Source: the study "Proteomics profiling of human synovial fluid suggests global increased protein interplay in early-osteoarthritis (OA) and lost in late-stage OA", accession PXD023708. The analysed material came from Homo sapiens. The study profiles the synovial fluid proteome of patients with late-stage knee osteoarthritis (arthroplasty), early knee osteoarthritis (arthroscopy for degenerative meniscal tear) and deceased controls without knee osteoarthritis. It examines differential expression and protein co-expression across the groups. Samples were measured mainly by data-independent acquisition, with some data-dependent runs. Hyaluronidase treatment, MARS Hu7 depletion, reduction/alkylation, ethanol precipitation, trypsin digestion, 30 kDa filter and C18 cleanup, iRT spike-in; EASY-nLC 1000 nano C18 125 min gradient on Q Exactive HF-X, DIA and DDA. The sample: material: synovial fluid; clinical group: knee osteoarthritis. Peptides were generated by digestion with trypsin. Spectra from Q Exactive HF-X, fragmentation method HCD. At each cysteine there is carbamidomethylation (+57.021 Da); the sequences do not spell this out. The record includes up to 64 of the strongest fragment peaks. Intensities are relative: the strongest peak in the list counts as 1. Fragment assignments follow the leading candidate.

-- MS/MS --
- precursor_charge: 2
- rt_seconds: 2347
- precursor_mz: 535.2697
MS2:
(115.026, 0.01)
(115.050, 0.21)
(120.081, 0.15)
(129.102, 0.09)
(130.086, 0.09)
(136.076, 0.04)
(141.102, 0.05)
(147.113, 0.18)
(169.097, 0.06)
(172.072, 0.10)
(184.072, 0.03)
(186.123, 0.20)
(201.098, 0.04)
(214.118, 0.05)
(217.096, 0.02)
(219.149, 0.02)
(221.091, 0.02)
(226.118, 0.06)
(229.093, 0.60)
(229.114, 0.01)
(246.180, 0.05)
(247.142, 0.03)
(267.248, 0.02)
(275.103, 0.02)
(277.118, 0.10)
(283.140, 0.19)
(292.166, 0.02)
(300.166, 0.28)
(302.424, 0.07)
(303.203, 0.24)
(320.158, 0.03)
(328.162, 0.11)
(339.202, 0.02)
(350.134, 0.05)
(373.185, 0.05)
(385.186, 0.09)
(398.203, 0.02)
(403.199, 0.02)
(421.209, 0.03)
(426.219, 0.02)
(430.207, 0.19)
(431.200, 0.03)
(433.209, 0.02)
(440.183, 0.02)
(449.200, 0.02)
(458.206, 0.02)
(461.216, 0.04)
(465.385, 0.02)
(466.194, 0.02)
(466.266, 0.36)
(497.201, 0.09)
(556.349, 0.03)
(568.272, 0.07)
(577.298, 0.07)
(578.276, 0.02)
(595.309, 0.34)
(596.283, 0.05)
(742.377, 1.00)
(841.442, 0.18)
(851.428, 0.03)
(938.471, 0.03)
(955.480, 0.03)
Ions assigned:
- 115.050: b2
- 120.081: imm F
- 129.102: y1-H2O
- 130.086: y1-NH3
- 136.076: imm Y
- 147.113: y1
- 172.072: int GN
- 186.123: int NV-CO
- 201.098: a3
- 214.118: int NV
- 219.149: int VF-CO
- 221.091: int YG
- 229.093: b3
- 246.180: y2
- 247.142: int VF
- 277.118: int FE
- 300.166: a4
- 303.203: y3
- 320.158: int YGV
- 328.162: b4
- 350.134: int EYG
- 440.183: int FEY
- 449.200: int EYGV
- 458.206: b5-NH3
- 466.266: y4
- 497.201: int FEYG
- 577.298: y5-H2O
- 595.309: y5
- 742.377: y6
- 841.442: y7
- 955.480: y8
Possible sequences:
* GGNVFEYGVK, 99%
Modifications: none
Monoisotopic mass: 1068.5240 Da
Intensity explained: 78%
Backbone bonds with an ion: 8 of 9
Protein match: Complement factor H (CFH, P08603)
Location: 100-109
Precursor neutral mass: 1068.525 Da
Order taken from the database: none